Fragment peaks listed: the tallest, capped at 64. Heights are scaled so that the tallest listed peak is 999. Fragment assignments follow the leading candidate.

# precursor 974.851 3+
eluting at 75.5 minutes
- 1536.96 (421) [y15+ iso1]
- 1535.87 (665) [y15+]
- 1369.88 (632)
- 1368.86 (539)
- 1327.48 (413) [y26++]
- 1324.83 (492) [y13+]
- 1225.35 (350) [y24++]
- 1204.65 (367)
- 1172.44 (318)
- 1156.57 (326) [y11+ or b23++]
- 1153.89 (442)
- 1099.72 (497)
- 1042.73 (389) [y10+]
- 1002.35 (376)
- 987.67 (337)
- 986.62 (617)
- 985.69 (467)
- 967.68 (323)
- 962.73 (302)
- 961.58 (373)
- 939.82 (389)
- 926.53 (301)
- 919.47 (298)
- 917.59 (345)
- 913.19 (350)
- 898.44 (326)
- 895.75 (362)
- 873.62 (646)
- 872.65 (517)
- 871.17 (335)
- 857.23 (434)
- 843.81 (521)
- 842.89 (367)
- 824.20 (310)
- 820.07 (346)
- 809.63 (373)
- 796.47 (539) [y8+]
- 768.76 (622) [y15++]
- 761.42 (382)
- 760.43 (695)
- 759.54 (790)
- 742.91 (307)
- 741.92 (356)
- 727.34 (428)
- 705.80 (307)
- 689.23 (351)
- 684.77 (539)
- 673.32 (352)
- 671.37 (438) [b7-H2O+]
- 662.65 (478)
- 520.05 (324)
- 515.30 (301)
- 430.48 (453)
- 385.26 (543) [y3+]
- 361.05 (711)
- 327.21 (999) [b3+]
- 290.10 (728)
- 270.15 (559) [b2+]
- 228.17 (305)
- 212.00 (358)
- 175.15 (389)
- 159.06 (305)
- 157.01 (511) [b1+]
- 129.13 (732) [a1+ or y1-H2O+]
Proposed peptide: (carb)-IIGFGSALLEEVDPNPANFVGAGIIHTK [40%]; or something unlisted [60%]
Neutral mass: 2921.531 Da

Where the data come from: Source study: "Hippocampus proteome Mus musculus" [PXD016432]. Sample organism: Mus musculus. Digestion was done with trypsin. The mass spectrometer used was Orbitrap Fusion ETD, with HCD as the fragmentation method. Fragment masses are of low resolution, good to about 0.5 m/z.